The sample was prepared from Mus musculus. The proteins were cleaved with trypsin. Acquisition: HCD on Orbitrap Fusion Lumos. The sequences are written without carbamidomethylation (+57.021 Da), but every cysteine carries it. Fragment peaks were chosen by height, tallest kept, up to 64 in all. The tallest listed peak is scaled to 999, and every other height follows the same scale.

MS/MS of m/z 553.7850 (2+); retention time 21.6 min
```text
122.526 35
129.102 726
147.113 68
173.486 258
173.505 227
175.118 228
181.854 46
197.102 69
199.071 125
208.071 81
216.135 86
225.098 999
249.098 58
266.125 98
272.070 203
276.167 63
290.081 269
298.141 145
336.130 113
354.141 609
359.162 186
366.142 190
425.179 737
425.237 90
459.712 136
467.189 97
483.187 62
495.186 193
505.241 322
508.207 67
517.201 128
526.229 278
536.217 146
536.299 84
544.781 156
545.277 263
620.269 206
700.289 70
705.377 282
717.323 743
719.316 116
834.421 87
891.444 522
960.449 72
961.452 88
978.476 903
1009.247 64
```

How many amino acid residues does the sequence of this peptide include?
It contains 10 residues.

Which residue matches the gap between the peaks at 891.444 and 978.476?
The gap amounts to 87.032; the matching residue is serine (S) at residue mass 87.032.

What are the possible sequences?
* KSGEGCVITR - almost certain, 99%

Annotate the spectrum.
175.118 = y1 | 216.135 = b2 | 276.167 = y2 | 544.781 = parent-H2O++ | 545.277 = parent-NH3++ | 705.377 = y6 | 834.421 = y7 | 891.444 = y8 | 961.452 = y9-NH3 | 978.476 = y9